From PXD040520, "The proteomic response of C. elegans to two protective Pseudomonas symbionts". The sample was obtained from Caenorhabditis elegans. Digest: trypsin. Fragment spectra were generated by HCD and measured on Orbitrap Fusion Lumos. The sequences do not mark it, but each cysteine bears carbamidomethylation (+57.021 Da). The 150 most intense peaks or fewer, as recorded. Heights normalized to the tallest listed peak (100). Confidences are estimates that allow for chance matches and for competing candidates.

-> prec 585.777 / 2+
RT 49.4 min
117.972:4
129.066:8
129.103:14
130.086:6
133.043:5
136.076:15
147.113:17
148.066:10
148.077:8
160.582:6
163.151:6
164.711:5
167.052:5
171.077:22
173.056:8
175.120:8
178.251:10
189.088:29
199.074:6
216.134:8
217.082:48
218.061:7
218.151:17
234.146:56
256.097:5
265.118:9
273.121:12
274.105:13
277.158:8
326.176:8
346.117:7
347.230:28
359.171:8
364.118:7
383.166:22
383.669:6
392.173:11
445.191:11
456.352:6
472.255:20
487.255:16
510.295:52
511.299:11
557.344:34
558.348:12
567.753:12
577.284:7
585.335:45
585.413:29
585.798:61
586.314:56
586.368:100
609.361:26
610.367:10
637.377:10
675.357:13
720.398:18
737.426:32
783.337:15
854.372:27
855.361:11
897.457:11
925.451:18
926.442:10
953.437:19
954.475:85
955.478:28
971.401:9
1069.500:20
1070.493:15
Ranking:
1) TDGCQVYLSK (confident)
Mods: only the fixed ones
Formula: C49H79N13O18S
Theoretical neutral mass: 1169.5387 Da
Share of listed intensity explained: 44%
From protein: C-CAP/cofactor C-like domain-containing protein (cas-1, Q95YA9)
Position in protein: 1133-1142
Protein's organism: Caenorhabditis elegans
Neutral mass: 1169.539 Da
Order taken from the database: none
Annotation:
- 147.113: y_1
- 234.146: y_2
- 347.230: y_3
- 510.295: y_4
- 609.361: y_5
- 737.426: y_6
- 897.457: y_7
- 954.475: y_8
- 1069.500: y_9
- 217.082: b_2
- 274.105: b_3
- 129.103: y_1-18
- 130.086: y_1-17
- 216.134: y_2-18
- 720.398: y_6-17
- 199.074: b_2-18
- 256.097: b_3-18
- 189.088: a_2
- 173.056: internal-DG
- 218.061: internal-GC
- 277.158: internal-YL
- 346.117: internal-GCQ
- 445.191: internal-GCQV
- 133.043: imm. C(cam)
- 136.076: imm. Y
- 511.299: y_4 13C
- 610.367: y_5 13C
- 955.478: y_8 13C